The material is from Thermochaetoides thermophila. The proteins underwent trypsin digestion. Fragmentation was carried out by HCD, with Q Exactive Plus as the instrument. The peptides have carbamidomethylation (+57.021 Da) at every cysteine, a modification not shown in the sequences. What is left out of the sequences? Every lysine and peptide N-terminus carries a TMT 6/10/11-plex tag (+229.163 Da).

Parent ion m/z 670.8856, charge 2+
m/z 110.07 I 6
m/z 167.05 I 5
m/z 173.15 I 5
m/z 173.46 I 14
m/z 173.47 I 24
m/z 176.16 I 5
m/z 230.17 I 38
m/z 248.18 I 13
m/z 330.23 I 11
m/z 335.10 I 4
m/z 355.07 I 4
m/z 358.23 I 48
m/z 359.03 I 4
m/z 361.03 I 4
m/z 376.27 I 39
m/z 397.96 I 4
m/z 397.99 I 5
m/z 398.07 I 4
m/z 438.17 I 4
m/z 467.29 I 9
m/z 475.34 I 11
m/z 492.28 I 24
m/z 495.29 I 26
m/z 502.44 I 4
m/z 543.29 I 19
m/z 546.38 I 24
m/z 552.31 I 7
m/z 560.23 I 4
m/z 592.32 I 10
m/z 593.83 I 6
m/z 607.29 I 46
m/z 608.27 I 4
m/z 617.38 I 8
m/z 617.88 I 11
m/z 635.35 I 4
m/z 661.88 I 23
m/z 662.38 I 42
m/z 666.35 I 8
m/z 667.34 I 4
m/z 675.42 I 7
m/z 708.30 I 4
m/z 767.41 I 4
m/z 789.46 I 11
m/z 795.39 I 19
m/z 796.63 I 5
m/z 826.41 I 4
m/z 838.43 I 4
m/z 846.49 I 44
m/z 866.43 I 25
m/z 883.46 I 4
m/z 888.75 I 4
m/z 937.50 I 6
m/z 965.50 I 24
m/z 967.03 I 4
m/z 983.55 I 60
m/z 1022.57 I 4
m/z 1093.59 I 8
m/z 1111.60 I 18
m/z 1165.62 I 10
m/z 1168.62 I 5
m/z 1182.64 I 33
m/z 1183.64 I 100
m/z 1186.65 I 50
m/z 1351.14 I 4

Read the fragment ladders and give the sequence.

The precursor, m/z 670.8856 with charge state 2+, has neutral mass 1339.757 Da.

The y ions, taken from the C-terminus, build up from water plus a proton (19.018):
y1 376.27: +357.25 = K(+229.16)
y2 475.34: +99.07 = V
y3 546.38: +71.04 = A
y4 675.42: +129.04 = E
y5 789.46: +114.04 = N
y6 846.49: +57.03 = G
y7 983.55: +137.06 = H
The last y ion falls 357.21 short of MH+, which corresponds to Q with the terminal +229.16

Reading from the N-terminal end, the b series starts at a proton (1.007):
b1 358.23: +357.22 = Q with the terminal +229.16
b2 495.29: +137.06 = H
b3 552.31: +57.02 = G
b4 666.35: +114.04 = N
b5 795.39: +129.04 = E
b6 866.43: +71.04 = A
b7 965.50: +99.07 = V
From the last b ion to the whole peptide (MH+ - H2O): 357.25 = K(+229.16)

So the match is QHGNEAVK, and its mass works out to 1339.761 Da.

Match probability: 99%
Fragment matches: immonium H (110.07), cleaved tag (230.17), a1 (330.23), b1 (358.23), y1 (376.27), int. HGNE (438.17), a2 (467.29), y2 (475.34), y7^2+ (492.28), b2 (495.29), y3 (546.38), b3 (552.31), p-H2O^2+ (661.88), p-NH3^2+ (662.38), b4 (666.35), y4 (675.42), y5 (789.46), b5 (795.39), a6 (838.43), y6 (846.49), b6 (866.43), a7 (937.50), b7 (965.50), y7 (983.55)